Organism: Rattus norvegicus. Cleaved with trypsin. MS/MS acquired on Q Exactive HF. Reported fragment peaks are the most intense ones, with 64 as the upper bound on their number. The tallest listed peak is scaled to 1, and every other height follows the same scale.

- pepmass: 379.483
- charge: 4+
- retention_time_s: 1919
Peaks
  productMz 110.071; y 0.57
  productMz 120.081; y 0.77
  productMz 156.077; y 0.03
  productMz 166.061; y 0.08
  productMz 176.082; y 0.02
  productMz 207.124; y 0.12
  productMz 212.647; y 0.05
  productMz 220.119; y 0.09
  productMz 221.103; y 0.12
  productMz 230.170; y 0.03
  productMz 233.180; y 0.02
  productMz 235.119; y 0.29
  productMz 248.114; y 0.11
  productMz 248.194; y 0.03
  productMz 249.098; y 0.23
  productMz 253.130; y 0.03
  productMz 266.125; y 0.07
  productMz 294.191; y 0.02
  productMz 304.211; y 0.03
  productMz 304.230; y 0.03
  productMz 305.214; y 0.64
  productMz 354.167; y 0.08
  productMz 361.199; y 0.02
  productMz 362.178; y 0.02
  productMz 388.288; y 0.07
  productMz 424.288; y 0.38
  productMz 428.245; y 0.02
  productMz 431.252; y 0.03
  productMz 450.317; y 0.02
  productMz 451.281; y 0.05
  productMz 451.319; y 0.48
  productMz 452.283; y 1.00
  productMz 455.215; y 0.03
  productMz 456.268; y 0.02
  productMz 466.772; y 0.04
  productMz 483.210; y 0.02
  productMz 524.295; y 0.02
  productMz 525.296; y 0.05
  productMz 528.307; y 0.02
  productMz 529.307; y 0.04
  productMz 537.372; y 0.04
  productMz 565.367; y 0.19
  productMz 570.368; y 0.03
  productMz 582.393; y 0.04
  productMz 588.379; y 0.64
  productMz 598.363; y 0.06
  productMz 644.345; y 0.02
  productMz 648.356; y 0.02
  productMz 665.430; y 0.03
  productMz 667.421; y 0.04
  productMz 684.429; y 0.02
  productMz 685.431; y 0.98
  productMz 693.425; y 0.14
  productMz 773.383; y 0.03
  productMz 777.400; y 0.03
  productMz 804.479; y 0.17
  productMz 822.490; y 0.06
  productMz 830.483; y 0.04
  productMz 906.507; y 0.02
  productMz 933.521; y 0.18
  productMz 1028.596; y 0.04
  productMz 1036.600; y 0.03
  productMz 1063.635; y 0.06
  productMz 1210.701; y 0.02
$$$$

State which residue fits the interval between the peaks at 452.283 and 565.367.
The spacing of 113.084 matches leucine or isoleucine (L/I), whose residue mass is 113.084.

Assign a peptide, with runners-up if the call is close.
(tmtpro)-FLQHPHK(tmtpro) 99%

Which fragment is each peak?
ion	m/z
y1	451.32
y2	588.38
y3	685.43
y4	822.49
y6	1063.64
b1	452.28
b2	565.37
b3	693.43
b4	830.48
y2-H2O	570.37
y3-H2O	667.42
y4-H2O	804.48
y5-NH3	933.52
a1	424.29
a2	537.37
a3	665.43
internal HP-CO	207.12
internal HP	235.12
internal QH	266.13
H immonium	110.07
F immonium	120.08
intact tag	305.21

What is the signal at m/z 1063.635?
The ion at m/z 1063.635 is y6, corresponding to the last 6 residues (LQHPHK), charge 1+.